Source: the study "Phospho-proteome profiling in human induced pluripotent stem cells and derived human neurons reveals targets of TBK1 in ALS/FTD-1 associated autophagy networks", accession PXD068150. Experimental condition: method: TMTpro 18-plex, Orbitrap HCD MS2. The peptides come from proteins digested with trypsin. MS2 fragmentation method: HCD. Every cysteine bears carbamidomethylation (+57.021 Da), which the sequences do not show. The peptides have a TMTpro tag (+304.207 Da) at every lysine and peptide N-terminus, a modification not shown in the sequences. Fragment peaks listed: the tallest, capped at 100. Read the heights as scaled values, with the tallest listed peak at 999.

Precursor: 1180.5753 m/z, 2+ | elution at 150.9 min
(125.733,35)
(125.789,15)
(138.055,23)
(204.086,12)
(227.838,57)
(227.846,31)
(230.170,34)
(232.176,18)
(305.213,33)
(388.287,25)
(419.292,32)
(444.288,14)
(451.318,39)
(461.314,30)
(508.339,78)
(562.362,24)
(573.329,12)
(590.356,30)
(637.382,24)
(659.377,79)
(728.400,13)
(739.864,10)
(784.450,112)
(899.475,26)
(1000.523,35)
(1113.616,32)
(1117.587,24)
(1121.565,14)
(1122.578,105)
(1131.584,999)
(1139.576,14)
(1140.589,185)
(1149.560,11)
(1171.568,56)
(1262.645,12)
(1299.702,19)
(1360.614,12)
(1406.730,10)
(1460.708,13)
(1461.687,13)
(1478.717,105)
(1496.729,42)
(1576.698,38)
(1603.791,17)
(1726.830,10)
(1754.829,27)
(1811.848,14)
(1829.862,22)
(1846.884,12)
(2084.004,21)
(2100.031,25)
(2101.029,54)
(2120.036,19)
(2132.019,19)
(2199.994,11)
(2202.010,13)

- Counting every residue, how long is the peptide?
  The peptide has 15 residues.

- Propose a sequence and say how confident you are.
  RES[Phospho]CGSSVLTDFEGK (confidence 95%)

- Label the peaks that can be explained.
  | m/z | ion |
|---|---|
| 1131.584 | p-H3PO4^2 |
| 784.450 | y4 |
| 1478.717 | b11-H3PO4 |
| 659.377 | b3-H3PO4 |
| 508.339 | y2 |
| 1171.568 | p-H2O^2 |
| 451.318 | y1 |
| 1576.698 | b11 |
| 1000.523 | y6 |
| 305.213 | tag ion |
| 1113.616 | y7 |
| 461.314 | b1 |
| 590.356 | b2 |
| 1754.829 | b13-H3PO4 |
| 899.475 | y5 |
| 637.382 | y3 |
| 562.362 | a2 |
| 1299.702 | y9 |
| 1603.791 | y12 |
| 1811.848 | b14-H3PO4 |
| 573.329 | b2-NH3 |
| 1262.645 | b9-H3PO4 |
| 1360.614 | b9 |
| 1149.560 | b8-H3PO4 |
| 739.864 | b11-H3PO4^2 |

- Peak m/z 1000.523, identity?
  m/z 1000.523 represents y6, namely the last 6 residues (TDFEGK), charge 1+.

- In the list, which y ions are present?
  y1, y2, y3, y4, y5, y6, y7, y9 and y12.

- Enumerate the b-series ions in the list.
  b1, b2, b9 and b11.

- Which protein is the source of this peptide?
  Zinc finger protein 185 (ZNF185, O15231), residues 463 to 477.